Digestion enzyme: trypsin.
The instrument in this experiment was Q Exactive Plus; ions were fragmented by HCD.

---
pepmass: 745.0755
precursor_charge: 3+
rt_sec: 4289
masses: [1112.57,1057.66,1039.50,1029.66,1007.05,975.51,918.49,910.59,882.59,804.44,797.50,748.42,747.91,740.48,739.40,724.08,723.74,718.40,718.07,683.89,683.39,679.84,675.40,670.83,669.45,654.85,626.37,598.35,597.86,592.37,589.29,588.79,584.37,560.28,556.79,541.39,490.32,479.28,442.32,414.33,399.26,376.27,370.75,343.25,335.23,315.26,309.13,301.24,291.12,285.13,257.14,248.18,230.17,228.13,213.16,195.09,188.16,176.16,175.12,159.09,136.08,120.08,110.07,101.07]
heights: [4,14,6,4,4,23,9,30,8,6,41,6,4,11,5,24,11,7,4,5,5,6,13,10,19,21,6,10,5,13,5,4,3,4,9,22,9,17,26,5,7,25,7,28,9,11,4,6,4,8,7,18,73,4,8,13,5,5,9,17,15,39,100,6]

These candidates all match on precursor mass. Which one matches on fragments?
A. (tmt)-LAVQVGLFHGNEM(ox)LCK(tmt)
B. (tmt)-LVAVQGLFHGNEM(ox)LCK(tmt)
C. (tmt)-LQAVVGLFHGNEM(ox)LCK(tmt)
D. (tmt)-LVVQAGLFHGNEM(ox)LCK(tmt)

Best fit: D

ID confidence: high
Peak identities:
m/z 110.07: imm H
m/z 230.17: whole tag
m/z 797.50: b6
m/z 120.08: imm F
m/z 910.59: b7
m/z 343.25: b1
m/z 442.32: b2
m/z 376.27: y1
m/z 724.08: p-CH4SO^3+i
m/z 975.51: y7-CH4SO
m/z 541.39: b3
m/z 669.45: b4
m/z 479.28: y2
m/z 1057.66: b8
m/z 675.40: y4-CH4SO
m/z 195.09: internal-HG
m/z 592.37: y3
m/z 723.74: p-CH4SO^3
m/z 740.48: b5
m/z 315.26: a1
m/z 918.49: y6-CH4SO
m/z 556.79: y8-CH4SO^2
m/z 285.13: internal-FH
m/z 882.59: a7
m/z 257.14: internal-FH-CO
m/z 804.44: y5-CH4SO
m/z 748.42: b12^2+i
m/z 1039.50: y7
m/z 626.37: b10^2
m/z 101.07: imm Q
m/z 597.86: b9^2
m/z 683.89: b11^2+i
m/z 683.39: b11^2
m/z 414.33: a2
m/z 589.29: y8^2+i
m/z 739.40: y4
m/z 1112.57: y8-CH4SO
m/z 588.79: y8^2
m/z 747.91: b12^2
m/z 228.13: internal-VQ
m/z 1029.66: a8
m/z 309.13: internal-HGN